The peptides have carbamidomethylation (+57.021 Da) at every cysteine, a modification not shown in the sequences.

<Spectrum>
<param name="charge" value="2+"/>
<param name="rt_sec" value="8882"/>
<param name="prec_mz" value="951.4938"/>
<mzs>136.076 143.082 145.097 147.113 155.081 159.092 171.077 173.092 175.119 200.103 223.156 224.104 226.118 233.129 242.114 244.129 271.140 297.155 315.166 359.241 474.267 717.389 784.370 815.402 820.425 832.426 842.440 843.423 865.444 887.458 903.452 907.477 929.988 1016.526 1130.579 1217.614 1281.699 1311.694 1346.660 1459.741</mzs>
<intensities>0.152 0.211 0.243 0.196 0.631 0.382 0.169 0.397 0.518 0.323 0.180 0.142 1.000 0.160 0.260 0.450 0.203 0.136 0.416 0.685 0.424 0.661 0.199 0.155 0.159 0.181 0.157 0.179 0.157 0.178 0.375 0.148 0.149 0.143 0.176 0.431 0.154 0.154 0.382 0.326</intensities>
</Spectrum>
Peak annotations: 175.12 y(1) +R, 359.24 y(3) +AL, 474.27 y(4) +D, 717.39 y(6) +KD, 903.45 y(8) +AD, 1130.58 y(10) +NI, 1217.61 y(11) +S, 1346.66 y(12) +E, 1459.74 y(13) +L, 865.44 y(16)++ +AAQ, 173.09 b(2) +AT, 244.13 b(3) +A, 315.17 b(4) +A, 155.08 b(2)-H2O, 226.12 b(3)-H2O, 297.16 b(4)-H2O, 145.10 a(2), 143.08 internal AA, 200.10 internal AQ, 271.14 internal AAQ
Best hit: ATAAQLESNIADKDDALR
Chance of being right: 0.99
Competing matches: -
Elemental formula: C78H132N24O31; Monoisotopic mass: 1900.9490 Da; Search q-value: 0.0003; Protein's organism: Chlamydomonas reinhardtii; Cleavage: one end was not made by the enzyme; Residues the ladder does not order: A1-T2, N9-I10, A11-D12, K13-D14, A16-L17

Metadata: Derived from Chlamydomonas reinhardtii. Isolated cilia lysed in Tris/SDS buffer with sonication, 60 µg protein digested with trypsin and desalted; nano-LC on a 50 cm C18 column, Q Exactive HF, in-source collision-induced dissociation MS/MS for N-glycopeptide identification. Sample details: strain: M32; genotype: wild type; material: isolated cilia. Peptides were produced with trypsin as the protease. Tandem mass spectra were obtained on Q Exactive HF by means of HCD fragmentation.